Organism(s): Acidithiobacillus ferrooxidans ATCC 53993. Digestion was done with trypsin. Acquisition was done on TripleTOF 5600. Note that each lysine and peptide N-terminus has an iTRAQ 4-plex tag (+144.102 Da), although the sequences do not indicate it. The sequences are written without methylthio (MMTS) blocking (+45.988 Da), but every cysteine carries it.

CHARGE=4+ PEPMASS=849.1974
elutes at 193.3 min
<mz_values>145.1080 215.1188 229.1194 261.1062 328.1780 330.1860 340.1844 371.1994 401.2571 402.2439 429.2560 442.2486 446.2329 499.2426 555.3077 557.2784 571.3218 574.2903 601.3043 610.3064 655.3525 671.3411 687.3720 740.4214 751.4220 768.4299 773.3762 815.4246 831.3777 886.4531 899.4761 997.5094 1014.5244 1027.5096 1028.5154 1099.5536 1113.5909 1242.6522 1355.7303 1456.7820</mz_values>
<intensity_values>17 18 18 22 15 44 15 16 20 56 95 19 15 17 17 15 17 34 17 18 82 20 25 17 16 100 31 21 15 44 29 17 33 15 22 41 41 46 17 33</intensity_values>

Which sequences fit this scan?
{"GQVPEIMEAIVVDANNLTIEVQAQLGDGVAR": "99%"}

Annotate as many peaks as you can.
145.11 intact tag
229.12 int EV
330.19 b2
340.18 int PEI
401.26 a3
402.24 y4
429.26 b3
557.28 y6-NH3
574.29 y6
655.35 b5
687.37 y7
751.42 b6-NH3
768.43 b6
815.42 y8
899.48 b7
997.51 y10-NH3
1014.52 y10
1028.52 b8
1099.55 b9
1113.59 y11
1242.65 y12
1355.73 y13
1456.78 y14

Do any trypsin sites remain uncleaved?
There are none.

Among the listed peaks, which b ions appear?
b2, b3, b5, b6, b7, b8 and b9.